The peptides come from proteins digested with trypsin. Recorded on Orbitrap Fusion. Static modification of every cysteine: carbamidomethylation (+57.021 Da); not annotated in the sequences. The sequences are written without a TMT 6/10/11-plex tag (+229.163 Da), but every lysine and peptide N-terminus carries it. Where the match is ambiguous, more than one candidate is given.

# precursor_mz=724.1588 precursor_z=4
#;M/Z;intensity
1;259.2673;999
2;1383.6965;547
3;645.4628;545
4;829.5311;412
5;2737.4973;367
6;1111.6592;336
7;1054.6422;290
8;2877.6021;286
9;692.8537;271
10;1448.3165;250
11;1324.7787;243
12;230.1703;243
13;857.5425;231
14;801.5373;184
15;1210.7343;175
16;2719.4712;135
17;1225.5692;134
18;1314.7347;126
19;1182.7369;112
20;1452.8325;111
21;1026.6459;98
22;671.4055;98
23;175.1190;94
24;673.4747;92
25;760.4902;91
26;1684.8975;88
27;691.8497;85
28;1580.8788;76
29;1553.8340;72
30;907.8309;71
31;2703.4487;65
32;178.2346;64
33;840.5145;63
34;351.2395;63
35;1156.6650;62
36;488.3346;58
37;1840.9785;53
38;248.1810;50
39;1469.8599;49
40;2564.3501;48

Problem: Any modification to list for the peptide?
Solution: No, none.

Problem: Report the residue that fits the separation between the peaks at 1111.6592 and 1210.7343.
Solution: The two peaks differ by 99.0751; this matches valine (V), residue mass 99.0684.

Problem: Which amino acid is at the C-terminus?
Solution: That is arginine (R).

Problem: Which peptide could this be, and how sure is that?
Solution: {"NKQPQGVNQQSAGNQPNKIR": 0.90}

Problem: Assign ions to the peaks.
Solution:
ion	m/z
y1	175.1190
tag ion	230.1703
b2++	351.2395
y3	645.4628
a2	673.4747
a3	801.5373
b3	829.5311
a5	1026.6459
b5	1054.6422
b6	1111.6592
a7	1182.7369
b7	1210.7343
b8	1324.7787
b9	1452.8325
b10	1580.8788

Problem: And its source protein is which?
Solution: Translation initiation factor IF-2 (infB, P17889), residues 68 to 87.